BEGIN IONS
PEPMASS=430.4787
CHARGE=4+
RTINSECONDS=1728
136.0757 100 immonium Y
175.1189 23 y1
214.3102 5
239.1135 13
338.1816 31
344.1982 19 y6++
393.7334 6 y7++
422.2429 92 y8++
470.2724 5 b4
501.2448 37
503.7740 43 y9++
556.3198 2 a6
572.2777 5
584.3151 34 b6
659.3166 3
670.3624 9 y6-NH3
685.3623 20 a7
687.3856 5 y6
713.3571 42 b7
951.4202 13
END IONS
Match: LRAEGGEYGVTTGRPR
Reliability: fairly high
Lower-ranked matches: none close
Theoretical neutral mass: 1717.8860 Da
Matched intensity: 79%
Cleavages seen: 7 of 15
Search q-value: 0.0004
Probable co-eluting peptide: VTHYESAYYR (3+, m/z 430.20): b3 338.1816, b4 501.2448, y5 659.3166, b8 951.4202

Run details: Ancient dental calculus from individuals at archaeological sites in the Eastern Eurasian steppe was analysed by shotgun proteomics to detect dietary milk proteins. The aim was to date the onset of ruminant and horse dairying across about 5000 years. Proteins were digested with trypsin. The spectra were recorded on Q Exactive.